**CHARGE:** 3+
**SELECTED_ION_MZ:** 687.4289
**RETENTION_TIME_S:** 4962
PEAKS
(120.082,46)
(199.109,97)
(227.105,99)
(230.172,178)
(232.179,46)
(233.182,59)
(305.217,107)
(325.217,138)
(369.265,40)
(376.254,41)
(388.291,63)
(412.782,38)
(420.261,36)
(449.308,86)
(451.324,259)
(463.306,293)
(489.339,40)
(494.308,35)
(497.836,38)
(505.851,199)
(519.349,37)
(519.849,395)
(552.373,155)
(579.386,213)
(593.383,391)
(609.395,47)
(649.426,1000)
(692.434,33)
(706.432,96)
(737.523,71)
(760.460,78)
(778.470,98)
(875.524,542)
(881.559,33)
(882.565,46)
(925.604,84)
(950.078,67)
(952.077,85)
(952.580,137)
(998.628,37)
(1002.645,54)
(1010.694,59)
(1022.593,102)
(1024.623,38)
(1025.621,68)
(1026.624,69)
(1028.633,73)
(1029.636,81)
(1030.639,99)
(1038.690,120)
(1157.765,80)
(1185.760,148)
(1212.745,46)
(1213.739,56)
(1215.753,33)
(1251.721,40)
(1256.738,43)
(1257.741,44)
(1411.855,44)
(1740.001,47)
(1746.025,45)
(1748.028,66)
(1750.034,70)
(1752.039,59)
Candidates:
#1 (tmtpro)-K(tmtpro)STLFPEPTK(tmtpro), 99%
PTMs: a TMTpro tag on the N-terminus, a TMTpro tag on K1 and a TMTpro tag on K10 | Molecular formula: C77[13C]21H161N15[15N]6O25 | Precursor mass error: +7.3 ppm | Explained intensity: 65% | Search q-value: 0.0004 | Source protein: Chromosome alignment-maintaining phosphoprotein 1 (Champ1, Q8K327) | Location: 517-526 | Protein's organism: Mus musculus
Fragment ions: 120.082 immonium F | 199.109 internal PT | 227.105 internal PE | 305.217 intact tag | 325.217 y3++ | 369.265 b1++ | 412.782 b2++ | 451.324 y1+ | 463.306 b3++ | 519.849 b4++ | 552.373 y2+ | 593.383 b5++ | 649.426 y3+ | 706.432 b7++ | 737.523 b1+ | 760.460 y4-H2O+ | 778.470 y4+ | 875.524 y5+ | 925.604 b3+ | 1010.694 a4+ | 1022.593 y6+ | 1030.639 p++ | 1038.690 b4+ | 1157.765 a5+ | 1185.760 b5+ | 1411.855 b7+

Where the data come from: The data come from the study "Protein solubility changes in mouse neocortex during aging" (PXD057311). Species: Mus musculus. Sample conditions: run type: fraction series; material: neocortex; fraction: basic pH fraction 30. The proteins underwent trypsin digestion. Fragment spectra were generated by HCD and measured on Orbitrap Exploris 480.